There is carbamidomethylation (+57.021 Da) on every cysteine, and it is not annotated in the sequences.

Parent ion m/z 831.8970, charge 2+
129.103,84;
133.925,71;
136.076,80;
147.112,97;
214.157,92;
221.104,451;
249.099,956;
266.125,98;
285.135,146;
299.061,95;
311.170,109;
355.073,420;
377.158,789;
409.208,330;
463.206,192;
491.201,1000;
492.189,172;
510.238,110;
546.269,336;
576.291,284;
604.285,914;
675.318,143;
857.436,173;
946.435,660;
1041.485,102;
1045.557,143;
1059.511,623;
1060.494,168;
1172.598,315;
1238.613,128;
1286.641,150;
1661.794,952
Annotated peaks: 147.112 (y1 +K), 409.208 (y3 +FD), 546.269 (y4 +H), 675.318 (y5 +E), 946.435 (y8 +DGV), 1059.511 (y9 +L), 1172.598 (y10 +L), 1286.641 (y11 +N), 249.099 (b2 +(-17.03)-QH), 377.158 (b3 +Q), 491.201 (b4 +N), 604.285 (b5 +L), 129.103 (y1-H2O), 221.104 (a2), 463.206 (a4), 576.291 (a5), 266.125 (internal HQ), 285.135 (internal HF)
Suggested sequence: (-17.03)-QHQNLLDGVEHFDK [99%]
PTMs: cyclisation to pyroglutamate on the N-terminus
Calculated mass: 1661.7798 Da
Share of listed intensity explained: 73%
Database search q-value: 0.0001
Precursor neutral mass: 1661.779 Da
Order not fixed by the main ion series: Q1-H2, D7-V9, F12-D13

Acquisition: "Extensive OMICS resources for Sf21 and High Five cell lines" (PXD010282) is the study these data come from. The study's record names Spodoptera frugiperda and Trichoplusia ni. Recorded for this sample: strain: High Five; material: cells; extract: tryptic peptides, high pH reversed-phase prefractionated; method: MaxQuant Andromeda peak list, HCD FTMS. Enzymatic digestion was performed using trypsin. Processing: isotope clusters collapsed and converted to charge 1; other peaks left as measured.